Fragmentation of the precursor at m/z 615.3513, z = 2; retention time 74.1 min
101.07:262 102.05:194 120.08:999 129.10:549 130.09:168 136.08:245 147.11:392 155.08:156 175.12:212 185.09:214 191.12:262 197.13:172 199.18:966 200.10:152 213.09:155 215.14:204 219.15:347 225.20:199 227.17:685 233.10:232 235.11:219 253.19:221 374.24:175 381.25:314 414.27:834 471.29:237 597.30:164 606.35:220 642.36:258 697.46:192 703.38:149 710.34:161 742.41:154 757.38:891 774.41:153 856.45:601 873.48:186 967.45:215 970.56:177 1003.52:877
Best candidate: LLFVDGNPAGVK
Reliability: high
Precursor error: +5.3 ppm; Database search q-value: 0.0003; Precursor neutral mass: 1228.688 Da; Order not shown by the fragments: G6-N7, A9-V11
Fragment assignments:
| m/z | ion |
|---|---|
| 120.08 | imm F |
| 199.18 | a2 |
| 757.38 | y8 |
| 1003.52 | y10 |
| 227.17 | b2 |
| 856.45 | b8 |
| 129.10 | y1-H2O |
| 147.11 | y1 |
| 642.36 | y7 |
| 471.29 | y5 |
| 606.35 | p-H2O^2+ |
| 374.24 | b3 |
| 130.09 | y1-NH3 |

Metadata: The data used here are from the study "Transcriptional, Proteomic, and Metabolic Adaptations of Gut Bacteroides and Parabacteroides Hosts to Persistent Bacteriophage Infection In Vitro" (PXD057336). Peptides were generated by digestion with trypsin. The peptide ions were fragmented by HCD; the mass spectrometer was Orbitrap Exploris 480.